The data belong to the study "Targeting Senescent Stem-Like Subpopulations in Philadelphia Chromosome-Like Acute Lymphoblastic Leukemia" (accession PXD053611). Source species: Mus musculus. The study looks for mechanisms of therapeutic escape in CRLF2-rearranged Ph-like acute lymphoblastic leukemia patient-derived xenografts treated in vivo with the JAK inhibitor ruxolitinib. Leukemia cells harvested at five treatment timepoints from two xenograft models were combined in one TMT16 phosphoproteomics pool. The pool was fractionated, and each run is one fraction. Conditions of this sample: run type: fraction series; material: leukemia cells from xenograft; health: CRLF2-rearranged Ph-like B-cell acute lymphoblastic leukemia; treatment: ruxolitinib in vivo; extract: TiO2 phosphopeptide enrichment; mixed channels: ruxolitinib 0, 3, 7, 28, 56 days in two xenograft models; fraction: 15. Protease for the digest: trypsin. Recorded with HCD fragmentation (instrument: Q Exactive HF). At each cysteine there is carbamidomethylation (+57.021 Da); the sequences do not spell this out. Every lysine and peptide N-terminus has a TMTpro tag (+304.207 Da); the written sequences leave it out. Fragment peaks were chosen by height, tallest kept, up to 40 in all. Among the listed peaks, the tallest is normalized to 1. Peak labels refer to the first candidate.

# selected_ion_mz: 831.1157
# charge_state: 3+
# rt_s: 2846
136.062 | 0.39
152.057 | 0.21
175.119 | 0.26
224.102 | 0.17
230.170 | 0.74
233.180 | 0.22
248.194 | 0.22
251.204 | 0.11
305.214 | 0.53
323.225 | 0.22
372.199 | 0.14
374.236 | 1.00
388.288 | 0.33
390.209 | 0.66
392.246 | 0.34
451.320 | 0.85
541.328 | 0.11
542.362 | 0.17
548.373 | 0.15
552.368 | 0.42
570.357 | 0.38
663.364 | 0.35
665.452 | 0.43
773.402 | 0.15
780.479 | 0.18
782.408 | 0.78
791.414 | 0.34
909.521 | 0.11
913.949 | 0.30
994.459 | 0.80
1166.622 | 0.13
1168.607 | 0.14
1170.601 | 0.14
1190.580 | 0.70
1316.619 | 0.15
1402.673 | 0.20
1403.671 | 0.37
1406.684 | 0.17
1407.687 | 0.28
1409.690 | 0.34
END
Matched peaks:
451.32 y1
552.37 y2
665.45 y3
780.48 y4
909.52 y5
1166.62 y7
392.25 b1
541.33 b4²⁺
663.36 b6²⁺
913.95 b10²⁺
305.21 whole tag
Likeliest peptide: SQKEEDEQEDLTK - almost certain
Formula: C87[13C]21H178N20[15N]6O39
Theoretical neutral mass: 2490.3271 Da
Error: -0.7 ppm
Explained intensity: 27%
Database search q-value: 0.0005
Source protein: SWI/SNF complex subunit SMARCC1 (Smarcc1, P97496)